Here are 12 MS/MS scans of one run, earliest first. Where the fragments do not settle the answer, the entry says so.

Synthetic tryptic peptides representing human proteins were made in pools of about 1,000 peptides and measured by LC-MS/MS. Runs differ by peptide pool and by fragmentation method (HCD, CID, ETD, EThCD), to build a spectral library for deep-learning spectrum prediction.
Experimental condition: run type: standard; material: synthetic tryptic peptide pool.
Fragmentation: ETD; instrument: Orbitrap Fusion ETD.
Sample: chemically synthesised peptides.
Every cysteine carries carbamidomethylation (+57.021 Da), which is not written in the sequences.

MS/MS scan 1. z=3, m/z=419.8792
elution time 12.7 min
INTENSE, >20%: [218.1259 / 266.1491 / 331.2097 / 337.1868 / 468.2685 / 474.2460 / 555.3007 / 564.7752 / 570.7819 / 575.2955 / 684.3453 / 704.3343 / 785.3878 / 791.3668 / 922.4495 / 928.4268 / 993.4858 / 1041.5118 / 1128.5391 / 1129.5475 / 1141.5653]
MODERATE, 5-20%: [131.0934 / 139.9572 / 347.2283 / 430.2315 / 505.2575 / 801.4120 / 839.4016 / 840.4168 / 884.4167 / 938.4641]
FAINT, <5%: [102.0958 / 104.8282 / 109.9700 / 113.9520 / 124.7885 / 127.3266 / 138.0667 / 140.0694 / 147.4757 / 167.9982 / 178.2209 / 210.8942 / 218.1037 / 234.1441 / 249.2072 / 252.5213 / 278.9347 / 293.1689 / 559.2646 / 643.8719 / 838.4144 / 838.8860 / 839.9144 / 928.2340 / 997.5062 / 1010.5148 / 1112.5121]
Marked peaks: -
Putative IDs: no reliable match
Neutral mass: 1256.616 Da

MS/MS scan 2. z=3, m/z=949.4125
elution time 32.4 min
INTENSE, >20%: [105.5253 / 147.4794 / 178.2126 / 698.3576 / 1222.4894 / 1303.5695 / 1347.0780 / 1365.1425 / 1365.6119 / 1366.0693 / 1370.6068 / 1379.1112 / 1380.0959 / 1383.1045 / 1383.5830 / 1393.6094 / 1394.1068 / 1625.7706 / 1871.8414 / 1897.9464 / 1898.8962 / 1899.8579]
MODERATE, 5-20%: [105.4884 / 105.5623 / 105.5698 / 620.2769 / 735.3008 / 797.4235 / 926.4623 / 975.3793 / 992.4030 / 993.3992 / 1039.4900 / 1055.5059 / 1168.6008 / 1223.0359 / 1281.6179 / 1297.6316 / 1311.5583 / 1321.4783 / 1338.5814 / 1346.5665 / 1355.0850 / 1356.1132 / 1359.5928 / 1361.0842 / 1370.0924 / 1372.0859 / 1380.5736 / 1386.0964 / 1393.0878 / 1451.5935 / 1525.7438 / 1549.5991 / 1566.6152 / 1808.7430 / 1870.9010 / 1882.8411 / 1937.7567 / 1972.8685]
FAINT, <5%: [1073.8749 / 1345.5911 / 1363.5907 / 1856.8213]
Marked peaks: c(5) at 620.2769; y(6) at 698.3576; c(6) at 735.3008; y(7) at 797.4235; y(8) at 926.4623; c(9) at 992.4030; c(9) 13C at 993.3992; z(9) at 1039.4900; y(9) at 1055.5059; y(10) at 1168.6008; z(11) at 1281.6179; y(11) at 1297.6316; z(23) 2+ at 1303.5695; z(24) 2+ at 1347.0780; c(13) at 1451.5935; y(13) at 1525.7438; c(14) at 1566.6152; z(14)+H at 1625.7706; c(16) at 1808.7430; z(16)+H at 1856.8213; y(16) at 1871.8414; c(17) at 1937.7567
Putative IDs:
1. HSYSQDAADACDIDEIEEVPTTSHR	probable
Elemental formula: C116H176N34O48S | Neutral mass: 2845.216 Da

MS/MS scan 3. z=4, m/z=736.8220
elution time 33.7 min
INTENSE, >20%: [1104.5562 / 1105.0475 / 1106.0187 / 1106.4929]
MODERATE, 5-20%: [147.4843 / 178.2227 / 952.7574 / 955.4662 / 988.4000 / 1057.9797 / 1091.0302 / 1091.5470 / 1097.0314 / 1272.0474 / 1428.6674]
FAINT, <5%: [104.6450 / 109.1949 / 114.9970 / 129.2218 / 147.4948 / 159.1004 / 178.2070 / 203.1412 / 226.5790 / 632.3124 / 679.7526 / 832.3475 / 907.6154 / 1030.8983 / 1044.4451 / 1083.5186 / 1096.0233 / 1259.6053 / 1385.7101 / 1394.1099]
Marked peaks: z(1) at 159.1004; z(6) at 632.3124; c(7) at 832.3475; c(17) 2+ at 1044.4451; c(24) 2+ at 1394.1099
Putative IDs:
1. M[Oxidation]SSCPVHDCPSWDPERLEPVETGSR	uncertain
Neutral mass: 2943.259 Da

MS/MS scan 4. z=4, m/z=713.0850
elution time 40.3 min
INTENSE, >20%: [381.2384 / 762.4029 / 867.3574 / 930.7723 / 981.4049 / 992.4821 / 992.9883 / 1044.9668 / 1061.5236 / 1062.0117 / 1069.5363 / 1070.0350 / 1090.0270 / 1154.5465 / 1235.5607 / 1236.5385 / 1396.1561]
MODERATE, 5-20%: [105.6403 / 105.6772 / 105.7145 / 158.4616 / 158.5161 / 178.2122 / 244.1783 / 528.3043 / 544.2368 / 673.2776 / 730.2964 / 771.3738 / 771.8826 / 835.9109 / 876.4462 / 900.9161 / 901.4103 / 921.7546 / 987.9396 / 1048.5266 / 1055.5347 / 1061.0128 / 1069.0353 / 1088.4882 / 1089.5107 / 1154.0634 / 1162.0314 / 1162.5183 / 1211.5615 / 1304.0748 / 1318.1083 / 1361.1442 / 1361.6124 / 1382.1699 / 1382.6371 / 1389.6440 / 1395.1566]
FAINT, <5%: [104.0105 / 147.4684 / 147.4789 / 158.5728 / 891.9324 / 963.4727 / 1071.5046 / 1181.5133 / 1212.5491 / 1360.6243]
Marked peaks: z(2) at 244.1783; z(3) at 381.2384; z(4) at 528.3043; c(5) at 544.2368; c(6) at 673.2776; c(7) at 730.2964; z(6) at 762.4029; z(13) 2+ at 771.3738; z(13) 2+ 13C at 771.8826; c(8) at 867.3574; z(7) at 876.4462; c(16) 2+ at 900.9161; z(8) at 963.4727; c(9) at 981.4049; c(18) 2+ at 987.9396; z(17) 2+ at 992.4821; z(17) 2+ 13C at 992.9883; c(19) 2+ at 1044.9668; z(18) 2+ at 1061.0128; z(18) 2+ 13C at 1061.5236; c(20) 2+ at 1088.4882; z(19) 2+ at 1089.5107; z(20) 2+ at 1154.0634; c(21) 2+ at 1162.0314; c(11) at 1181.5133; z(21) 2+ at 1211.5615; c(22) 2+ at 1235.5607; c(23) 2+ at 1304.0748; c(24) 2+ at 1360.6243
Putative IDs:
1. AQDPDEGHNSIQNYTISSNSFFHIK	secure
Elemental formula: C124H181N35O43 | Neutral mass: 2848.311 Da

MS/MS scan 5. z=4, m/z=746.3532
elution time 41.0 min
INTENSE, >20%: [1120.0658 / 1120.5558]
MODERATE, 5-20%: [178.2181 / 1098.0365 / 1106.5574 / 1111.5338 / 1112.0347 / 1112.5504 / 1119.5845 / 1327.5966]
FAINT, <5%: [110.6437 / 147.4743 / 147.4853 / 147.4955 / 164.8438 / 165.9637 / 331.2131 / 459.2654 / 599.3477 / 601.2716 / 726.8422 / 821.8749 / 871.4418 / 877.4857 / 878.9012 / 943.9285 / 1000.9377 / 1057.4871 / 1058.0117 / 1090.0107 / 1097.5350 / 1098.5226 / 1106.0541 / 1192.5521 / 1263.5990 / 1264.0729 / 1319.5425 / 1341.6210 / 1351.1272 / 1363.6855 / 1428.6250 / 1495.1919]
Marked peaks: z(3) at 331.2131; z(4) at 459.2654; c(5) at 601.2716; c(14) 2+ at 821.8749; z(7) at 871.4418; c(15) 2+ at 878.9012
Putative IDs:
1. HEM[Oxidation]VANPSVLCSHFNQDLWPEQSIK	probable
Elemental formula: C130H196N36O41S2 | Neutral mass: 2981.384 Da

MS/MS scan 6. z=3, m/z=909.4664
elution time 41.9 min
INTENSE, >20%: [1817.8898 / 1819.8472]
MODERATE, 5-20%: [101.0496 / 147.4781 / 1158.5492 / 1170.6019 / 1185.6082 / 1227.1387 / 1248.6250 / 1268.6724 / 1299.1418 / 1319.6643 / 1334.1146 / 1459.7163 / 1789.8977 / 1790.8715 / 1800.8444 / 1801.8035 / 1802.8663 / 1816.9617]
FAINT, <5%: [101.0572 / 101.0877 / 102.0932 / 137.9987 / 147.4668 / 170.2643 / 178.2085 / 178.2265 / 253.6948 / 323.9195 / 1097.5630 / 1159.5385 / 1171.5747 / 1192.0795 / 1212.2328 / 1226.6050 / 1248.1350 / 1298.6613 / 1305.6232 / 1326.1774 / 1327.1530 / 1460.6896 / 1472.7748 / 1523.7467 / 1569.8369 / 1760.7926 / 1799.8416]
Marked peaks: c(10) at 1158.5492; z(22) 2+ at 1170.6019; c(22) 2+ at 1192.0795; z(23) 2+ at 1227.1387; c(23) 2+ at 1248.6250; z(12) at 1268.6724; c(24) 2+ at 1299.1418; c(13) at 1459.7163; y(14) at 1472.7748; z(15) at 1569.8369
Putative IDs:
1. EQIFEASQAHLSTVPGSHIFEGITK	probable
Elemental formula: C122H188N32O39 | Neutral mass: 2725.377 Da

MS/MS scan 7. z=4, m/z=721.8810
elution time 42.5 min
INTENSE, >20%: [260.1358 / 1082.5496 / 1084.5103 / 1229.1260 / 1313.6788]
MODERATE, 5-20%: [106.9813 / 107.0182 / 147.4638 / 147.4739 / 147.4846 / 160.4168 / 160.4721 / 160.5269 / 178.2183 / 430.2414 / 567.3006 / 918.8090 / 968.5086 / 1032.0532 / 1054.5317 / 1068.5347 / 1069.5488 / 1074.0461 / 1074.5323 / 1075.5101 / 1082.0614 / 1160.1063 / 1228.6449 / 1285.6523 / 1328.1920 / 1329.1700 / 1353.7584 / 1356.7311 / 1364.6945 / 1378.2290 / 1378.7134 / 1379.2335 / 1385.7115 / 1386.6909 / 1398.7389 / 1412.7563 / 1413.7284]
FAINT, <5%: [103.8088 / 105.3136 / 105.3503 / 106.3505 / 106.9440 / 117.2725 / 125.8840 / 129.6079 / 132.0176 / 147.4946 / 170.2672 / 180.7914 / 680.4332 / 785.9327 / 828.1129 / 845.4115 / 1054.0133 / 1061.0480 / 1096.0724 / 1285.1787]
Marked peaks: z(2) at 260.1358; z(4) at 430.2414; z(5) at 567.3006; c(18) 2+ at 1032.0532; c(19) 2+ at 1096.0724; c(20) 2+ at 1160.1063; c(21) 2+ at 1228.6449; c(22) 2+ at 1285.1787; c(23) 2+ at 1313.6788; c(24) 2+ at 1378.2290
Putative IDs:
1. DVM[Oxidation]LENLALLTSLDVHHQKQHLGEK	probable
Elemental formula: C125H206N36O40S | Neutral mass: 2883.495 Da

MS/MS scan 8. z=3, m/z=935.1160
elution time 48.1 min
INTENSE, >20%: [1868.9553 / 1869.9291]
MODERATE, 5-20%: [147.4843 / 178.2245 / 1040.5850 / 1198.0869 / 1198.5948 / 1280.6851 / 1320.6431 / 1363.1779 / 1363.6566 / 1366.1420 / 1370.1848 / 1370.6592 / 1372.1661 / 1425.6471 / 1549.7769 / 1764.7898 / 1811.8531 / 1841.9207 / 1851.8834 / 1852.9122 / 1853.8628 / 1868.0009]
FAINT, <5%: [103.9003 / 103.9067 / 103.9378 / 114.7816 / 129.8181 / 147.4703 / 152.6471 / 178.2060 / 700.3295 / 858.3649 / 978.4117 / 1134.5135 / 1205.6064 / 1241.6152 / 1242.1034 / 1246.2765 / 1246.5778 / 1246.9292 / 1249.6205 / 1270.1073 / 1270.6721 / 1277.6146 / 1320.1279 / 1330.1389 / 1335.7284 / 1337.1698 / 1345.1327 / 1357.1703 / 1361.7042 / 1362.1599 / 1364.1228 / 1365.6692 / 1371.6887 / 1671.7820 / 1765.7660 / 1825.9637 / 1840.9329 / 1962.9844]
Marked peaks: c(8) at 858.3649; z(9) at 1040.5850; c(10) at 1134.5135; z(21) 2+ at 1198.0869; z(21) 2+ 13C at 1198.5948; z(22) 2+ at 1241.6152; z(24) 2+ at 1320.6431; c(13) at 1425.6471
Putative IDs:
1. M[Oxidation]TGSSVFDYIHPGDHSEVLEQLGLR	probable
Elemental formula: C122H187N33O41S | Neutral mass: 2802.326 Da

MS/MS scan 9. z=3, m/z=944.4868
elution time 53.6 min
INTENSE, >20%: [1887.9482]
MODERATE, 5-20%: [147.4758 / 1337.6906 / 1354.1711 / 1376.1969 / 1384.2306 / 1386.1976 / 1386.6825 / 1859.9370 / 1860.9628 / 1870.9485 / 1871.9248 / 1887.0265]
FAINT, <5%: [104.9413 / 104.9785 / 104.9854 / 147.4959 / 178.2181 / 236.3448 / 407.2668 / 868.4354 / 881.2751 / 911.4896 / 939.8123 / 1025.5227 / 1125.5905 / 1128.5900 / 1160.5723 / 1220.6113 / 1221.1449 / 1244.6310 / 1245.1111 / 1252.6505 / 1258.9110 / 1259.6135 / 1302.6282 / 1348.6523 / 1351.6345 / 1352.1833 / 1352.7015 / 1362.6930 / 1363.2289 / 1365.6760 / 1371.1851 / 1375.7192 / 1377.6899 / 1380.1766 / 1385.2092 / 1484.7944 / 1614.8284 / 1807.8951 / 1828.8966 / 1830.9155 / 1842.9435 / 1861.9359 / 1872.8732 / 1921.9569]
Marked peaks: z(7) at 911.4896; z(8) at 1025.5227; z(10)+H at 1220.6113; z(22) 2+ at 1244.6310; c(24) 2+ at 1337.6906; z(11) at 1348.6523; c(14) at 1484.7944; c(17) at 1807.8951; c(18) at 1921.9569
Putative IDs:
1. LVDAIPALADELVM[Oxidation]EHGNLM[Oxidation]EHLLR	uncertain
Neutral mass: 2830.439 Da

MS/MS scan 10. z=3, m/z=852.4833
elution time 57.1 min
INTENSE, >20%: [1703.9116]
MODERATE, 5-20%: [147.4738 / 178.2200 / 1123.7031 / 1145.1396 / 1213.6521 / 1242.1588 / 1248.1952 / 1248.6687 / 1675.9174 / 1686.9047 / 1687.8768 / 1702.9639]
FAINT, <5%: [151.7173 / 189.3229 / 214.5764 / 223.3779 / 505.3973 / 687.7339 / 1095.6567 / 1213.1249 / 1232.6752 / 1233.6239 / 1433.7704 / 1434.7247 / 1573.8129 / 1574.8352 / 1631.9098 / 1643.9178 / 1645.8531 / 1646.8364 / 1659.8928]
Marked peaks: z(11) at 1123.7031; z(23) 2+ at 1145.1396; z(24) 2+ at 1213.6521; c(14) at 1433.7704; z(16) at 1631.9098; c(16) at 1643.9178
Putative IDs:
1. LHTASDLLGNHSLGLPLITALVGSR	uncertain
Neutral mass: 2554.428 Da

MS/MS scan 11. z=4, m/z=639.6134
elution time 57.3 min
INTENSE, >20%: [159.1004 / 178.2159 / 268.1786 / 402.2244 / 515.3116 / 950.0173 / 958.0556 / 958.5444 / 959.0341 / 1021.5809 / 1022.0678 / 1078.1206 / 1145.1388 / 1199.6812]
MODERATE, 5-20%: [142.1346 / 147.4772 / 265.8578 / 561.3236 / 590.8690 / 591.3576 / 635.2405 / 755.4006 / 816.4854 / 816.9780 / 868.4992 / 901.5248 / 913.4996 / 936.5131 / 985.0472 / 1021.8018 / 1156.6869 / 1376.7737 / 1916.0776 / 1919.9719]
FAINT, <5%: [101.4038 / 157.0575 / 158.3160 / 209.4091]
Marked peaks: z(1) at 159.1004; c(2) at 268.1786; z(4) at 402.2244; z(5) at 515.3116; z(12) 2+ at 590.8690; c(7) at 755.4006; z(16) 2+ at 816.4854; c(8) at 868.4992; z(18) 2+ at 901.5248; z(19) 2+ at 958.0556; c(20) 2+ at 1021.5809; c(21) 2+ at 1078.1206; z(23) 2+ at 1145.1388; c(24) 2+ at 1199.6812
Putative IDs:
1. LHTASDLLGNHSLGLPLITALVGSR	probable
Elemental formula: C113H191N33O34 | Neutral mass: 2554.424 Da

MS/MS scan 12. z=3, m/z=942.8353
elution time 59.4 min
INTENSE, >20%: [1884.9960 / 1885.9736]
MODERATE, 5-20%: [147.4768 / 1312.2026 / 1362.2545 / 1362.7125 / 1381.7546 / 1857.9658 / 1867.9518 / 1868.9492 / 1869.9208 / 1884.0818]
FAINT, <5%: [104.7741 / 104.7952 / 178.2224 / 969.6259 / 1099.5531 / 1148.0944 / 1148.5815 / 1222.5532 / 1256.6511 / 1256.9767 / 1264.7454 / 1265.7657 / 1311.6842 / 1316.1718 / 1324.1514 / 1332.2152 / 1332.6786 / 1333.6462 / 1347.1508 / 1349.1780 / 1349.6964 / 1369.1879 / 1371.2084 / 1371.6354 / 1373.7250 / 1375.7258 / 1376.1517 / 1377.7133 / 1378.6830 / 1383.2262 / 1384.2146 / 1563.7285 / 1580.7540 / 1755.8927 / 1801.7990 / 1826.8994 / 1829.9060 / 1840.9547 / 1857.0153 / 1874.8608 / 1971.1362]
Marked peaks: c(9) at 969.6259; z(20) 2+ at 1148.0944; z(10) at 1222.5532; c(12) at 1264.7454; z(23) 2+ at 1311.6842; z(13) at 1563.7285; z(15) at 1801.7990; c(18) at 1971.1362
Putative IDs:
1. STLTLIPLLGTHEVIFAFVM[Oxidation]DEHAR	probable
Elemental formula: C129H204N32O37S | Neutral mass: 2825.484 Da